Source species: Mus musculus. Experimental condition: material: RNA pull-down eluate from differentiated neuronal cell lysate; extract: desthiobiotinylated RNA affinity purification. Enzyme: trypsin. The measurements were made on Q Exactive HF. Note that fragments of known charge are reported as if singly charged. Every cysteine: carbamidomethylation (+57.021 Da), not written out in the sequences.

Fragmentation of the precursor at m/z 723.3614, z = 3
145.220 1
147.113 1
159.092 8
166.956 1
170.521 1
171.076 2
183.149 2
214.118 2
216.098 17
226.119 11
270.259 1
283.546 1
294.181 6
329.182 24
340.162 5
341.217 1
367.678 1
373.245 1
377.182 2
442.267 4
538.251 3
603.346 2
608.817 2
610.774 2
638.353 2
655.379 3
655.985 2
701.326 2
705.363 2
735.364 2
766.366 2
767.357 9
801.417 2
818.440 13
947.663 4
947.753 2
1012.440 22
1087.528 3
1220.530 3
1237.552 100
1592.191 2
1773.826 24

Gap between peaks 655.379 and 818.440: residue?
The step is 163.061; tyrosine (Y) has residue mass 163.063 and matches it.

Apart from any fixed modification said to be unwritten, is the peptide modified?
Modifications to report: none.

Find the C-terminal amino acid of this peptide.
K, that is, lysine.

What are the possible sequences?
TNLIVNYLPQNMTQDEFK
P(correct): 0.99

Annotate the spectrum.
147.11: y1+ | 214.12: internal VN | 216.10: b2+ | 226.12: internal PQ | 294.18: y2+ | 329.18: b3+ | 340.16: internal PQN | 341.22: internal NLI | 377.18: internal VNY | 442.27: b4+ | 538.25: y4+ | 638.35: b6-NH3+ | 655.38: b6+ | 767.36: y6+ | 801.42: b7-NH3+ | 818.44: b7+ | 1012.44: y8+ | 1220.53: y10-NH3+ | 1237.55: y10+

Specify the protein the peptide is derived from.
ELAV-like protein 3 (Elavl3, Q60900), residues 39 to 56.